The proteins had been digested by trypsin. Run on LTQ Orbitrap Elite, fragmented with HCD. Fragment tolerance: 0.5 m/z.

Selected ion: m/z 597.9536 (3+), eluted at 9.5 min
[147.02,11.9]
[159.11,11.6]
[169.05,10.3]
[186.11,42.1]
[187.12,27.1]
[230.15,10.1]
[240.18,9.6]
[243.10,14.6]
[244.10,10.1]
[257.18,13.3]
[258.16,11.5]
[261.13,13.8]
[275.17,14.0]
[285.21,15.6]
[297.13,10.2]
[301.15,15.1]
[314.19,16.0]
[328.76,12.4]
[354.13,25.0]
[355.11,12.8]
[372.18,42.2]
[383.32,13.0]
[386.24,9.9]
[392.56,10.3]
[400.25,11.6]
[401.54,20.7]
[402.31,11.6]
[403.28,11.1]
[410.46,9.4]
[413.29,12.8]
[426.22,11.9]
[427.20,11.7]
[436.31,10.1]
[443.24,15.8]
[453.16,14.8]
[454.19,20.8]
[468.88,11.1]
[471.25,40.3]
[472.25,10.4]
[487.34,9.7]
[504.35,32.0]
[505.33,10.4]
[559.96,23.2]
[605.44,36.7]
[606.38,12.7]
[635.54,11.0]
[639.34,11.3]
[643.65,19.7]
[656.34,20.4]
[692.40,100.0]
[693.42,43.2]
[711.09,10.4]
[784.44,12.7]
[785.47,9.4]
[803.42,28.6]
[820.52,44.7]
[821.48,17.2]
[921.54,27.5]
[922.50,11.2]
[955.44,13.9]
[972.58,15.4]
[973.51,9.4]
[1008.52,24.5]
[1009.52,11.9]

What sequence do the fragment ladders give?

Precursor m/z = 597.9536, charge = 3+, neutral mass = 1790.839 Da.

Reading from the C-terminal end, the y series starts at water plus a proton (19.018):
y1 147.02: +128.00 = K/Q
y2 275.17: +128.15 = K/Q
y3 403.28: +128.11 = K/Q
y4 504.35: +101.07 = T
y5 605.44: +101.09 = T
y6 692.40: +86.96 = S
y7 820.52: +128.12 = K/Q
y8 921.54: +101.02 = T
y9 1008.52: +86.98 = S
Intact peptide (MH+) less the final y ion: 783.33 = an unread stretch

b ions: N-terminus first, starting mass one proton (1.007):
b ion 372.18: +371.17 = an unread stretch
b ion 471.25: +99.07 = V
b ion 656.34: +185.09 = a gap that fits A + N, or G + K/Q (order open)
b ion 784.44: +128.10 = K/Q
b ion 972.58: +188.14 = a gap that fits G + M, or S + T (order open)

What the steps support is [gap 371.17]V[gap 185.09](K/Q)ST(K/Q)STT(K/Q)(K/Q)(K/Q); they leave the rest open.

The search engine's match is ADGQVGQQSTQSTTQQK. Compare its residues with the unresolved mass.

ADGQ weighs 371.144, for the gap of 371.17.
GQ weighs 185.080, for the gap of 185.09.
Whole peptide: calculated 1790.839 Da, measured 1790.839.

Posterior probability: 99%
What each peak is: y1 147.02; a2 159.11; y2-H2O 257.18; y2 275.17; b4-H2O 354.13; b4 372.18; y3-NH3 386.24; y3 403.28; b9^2+ 436.31; a5 443.24; b5-NH3 454.19; b5 471.25; b5 13C 472.25; y4 504.35; y4 13C 505.33; y5 605.44; y5 13C 606.38; b7-NH3 639.34; b7 656.34; y6 692.40; y6 13C 693.42; y13^2+ 711.09; b8 784.44; y15^2+ or y7-NH3 803.42; y7 820.52; y7 13C 821.48; y8 921.54; y8 13C 922.50; b10 972.58; b10 13C 973.51; y9 1008.52; y9 13C 1009.52